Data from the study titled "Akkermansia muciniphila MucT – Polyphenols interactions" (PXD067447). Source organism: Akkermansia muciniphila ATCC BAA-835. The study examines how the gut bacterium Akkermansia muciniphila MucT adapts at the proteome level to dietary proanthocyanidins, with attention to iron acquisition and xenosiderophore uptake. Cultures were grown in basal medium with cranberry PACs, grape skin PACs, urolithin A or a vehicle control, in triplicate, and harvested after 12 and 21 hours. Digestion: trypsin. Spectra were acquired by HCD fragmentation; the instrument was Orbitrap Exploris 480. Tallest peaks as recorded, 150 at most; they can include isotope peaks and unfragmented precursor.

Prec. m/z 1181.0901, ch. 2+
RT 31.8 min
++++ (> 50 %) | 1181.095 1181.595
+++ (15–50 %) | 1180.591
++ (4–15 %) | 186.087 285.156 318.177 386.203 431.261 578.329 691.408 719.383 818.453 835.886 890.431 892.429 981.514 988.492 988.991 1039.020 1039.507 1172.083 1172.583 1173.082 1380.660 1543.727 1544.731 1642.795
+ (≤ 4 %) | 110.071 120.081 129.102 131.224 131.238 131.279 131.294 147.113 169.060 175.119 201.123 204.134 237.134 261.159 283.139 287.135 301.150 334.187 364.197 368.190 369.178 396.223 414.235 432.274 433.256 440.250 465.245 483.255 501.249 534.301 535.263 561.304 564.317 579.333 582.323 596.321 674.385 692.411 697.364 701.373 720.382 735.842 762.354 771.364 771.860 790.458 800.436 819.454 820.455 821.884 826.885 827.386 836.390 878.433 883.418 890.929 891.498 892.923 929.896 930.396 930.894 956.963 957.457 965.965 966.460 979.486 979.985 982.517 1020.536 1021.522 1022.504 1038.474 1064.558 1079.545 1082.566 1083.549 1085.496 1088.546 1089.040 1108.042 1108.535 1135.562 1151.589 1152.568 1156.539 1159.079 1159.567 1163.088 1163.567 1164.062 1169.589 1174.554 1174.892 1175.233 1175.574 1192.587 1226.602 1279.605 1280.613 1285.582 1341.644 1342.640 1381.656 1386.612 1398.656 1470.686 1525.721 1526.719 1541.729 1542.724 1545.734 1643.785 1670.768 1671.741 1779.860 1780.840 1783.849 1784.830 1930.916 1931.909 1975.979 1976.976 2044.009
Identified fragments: 147.113: y1 | 204.134: y2 | 318.177: y3 | 431.261: y4 | 578.329: y5 | 691.408: y6 | 820.455: y7 | 891.498: y8 | 1020.536: y9 | 1135.562: y10 | 1192.587: y11 | 1279.605: y12 | 1380.660: y13 | 1543.727: y14 | 1642.795: y15 | 1779.860: y16 | 890.431: y16^2+ | 1975.979: y18 | 988.492: y18^2+ | 1039.020: y19^2+ | 1088.546: y20^2+ | 186.087: b2 | 285.156: b3 | 386.203: b4 | 483.255: b5 | 582.323: b6 | 719.383: b7 | 818.453: b8 | 981.514: b9 | 1082.566: b10 | 1169.589: b11 | 1341.644: b13 | 1470.686: b14 | 735.842: b14^2+ | 1541.729: b15 | 771.364: b15^2+ | 1670.768: b16 | 835.886: b16^2+ | 1783.849: b17 | 892.429: b17^2+ | 1930.916: b18 | 965.965: b18^2+ | 2044.009: b19 | 1022.504: b19^2+ | 1108.042: b21^2+ | 129.102: y1-H2O | 301.150: y3-NH3 | 414.235: y4-NH3 | 561.304: y5-NH3 | 674.385: y6-NH3 | 1525.721: y14-H2O | 979.486: y18-H2O^2+ | 169.060: b2-NH3 | 368.190: b4-H2O | 369.178: b4-NH3 | 465.245: b5-H2O | 564.317: b6-H2O | 701.373: b7-H2O | 800.436: b8-H2O | 1064.558: b10-H2O | 1151.589: b11-H2O | 762.354: b15-H2O^2+ | 826.885: b16-H2O^2+ | 883.418: b17-H2O^2+ | 790.458: a8 | 1172.083: parent-H2O^2+ | 1172.583: parent-NH3^2+ | 1181.095: parent^2+ | 201.123: VT internal | 237.134: VH internal | 261.159: LF internal | 334.187: PVH internal | 433.256: PVHV internal | 501.249: HVYT internal | 596.321: PVHVY internal | 697.364: PVHVYT internal | 110.071: immonium H | 120.081: immonium F | 579.333: y5 13C | 692.411: y6 13C | 720.382: b7 13C | 771.860: b15^2+ 13C | 819.454: b8 13C | 827.386: b16-H2O^2+ 13C | 836.390: b16^2+ 13C | 890.929: y16^2+ 13C | 892.923: b17^2+ 13C | 966.460: b18^2+ 13C | 979.985: y18-H2O^2+ 13C | 982.517: b9 13C | 988.991: y18^2+ 13C | 1089.040: y20^2+ 13C | 1108.535: b21^2+ 13C | 1173.082: parent-NH3^2+ 13C | 1181.595: parent^2+ 13C | 1280.613: y12 13C | 1342.640: b13 13C | 1381.656: y13 13C | 1542.724: b15 13C | 1544.731: y14 13C | 1545.734: y14 13C2 | 1643.785: y15 13C | 1931.909: b18 13C | 1976.976: y18 13C
Plausible peptides:
- GQVTPVHVYTSGDEAELFLNGK [0.99]
Monoisotopic mass: 2360.1648 Da | Bond coverage: 20 of 21 | Taxon: Akkermansia muciniphila | Precursor neutral mass: 2360.166 Da | Residues whose order the peaks leave open: G1-Q2